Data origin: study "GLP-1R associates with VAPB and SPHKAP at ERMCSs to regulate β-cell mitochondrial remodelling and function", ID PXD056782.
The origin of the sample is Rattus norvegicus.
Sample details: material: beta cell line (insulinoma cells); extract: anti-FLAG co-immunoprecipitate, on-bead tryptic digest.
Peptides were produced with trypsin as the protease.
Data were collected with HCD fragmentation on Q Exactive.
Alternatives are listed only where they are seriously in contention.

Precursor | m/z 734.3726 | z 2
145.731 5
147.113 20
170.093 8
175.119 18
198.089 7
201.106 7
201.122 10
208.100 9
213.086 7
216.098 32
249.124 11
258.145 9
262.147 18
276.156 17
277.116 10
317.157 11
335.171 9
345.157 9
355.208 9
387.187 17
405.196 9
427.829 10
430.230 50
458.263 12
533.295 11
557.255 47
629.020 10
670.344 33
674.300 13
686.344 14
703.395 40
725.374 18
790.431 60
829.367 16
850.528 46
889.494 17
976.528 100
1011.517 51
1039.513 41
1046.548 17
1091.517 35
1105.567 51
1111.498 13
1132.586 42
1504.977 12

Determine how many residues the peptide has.
14 residues.

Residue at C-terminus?
Lysine (K).

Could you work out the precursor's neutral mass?
1466.731 Da, the result of (m/z minus 1.00728) times 2.

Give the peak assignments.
{"147.113": "y1", "276.156": "y2", "405.196": "y3", "533.295": "y4", "703.395": "y6", "790.431": "y7", "889.494": "y8", "976.528": "y9", "1105.567": "y10", "216.098": "b3", "258.145": "y2-H2O", "387.187": "y3-H2O", "198.089": "b3-H2O", "345.157": "b4-H2O", "725.374": "p-H2O++", "249.124": "int. TF", "277.116": "int. FE"}

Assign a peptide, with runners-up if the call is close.
* GGTFESVSGIKEEK, almost certain

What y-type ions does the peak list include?
y1, y2, y3, y4, y6, y7, y8, y9 and y10.

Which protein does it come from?
G-protein coupled receptor-associated sorting protein 1 (Gprasp1, Q920R4), residues 825 to 838.

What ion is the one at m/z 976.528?
m/z: 976.528 | Ion: y9 | Description: the last 9 residues (SVSGIKEEK), charge 1+

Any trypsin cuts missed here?
Missed after K11; count 1.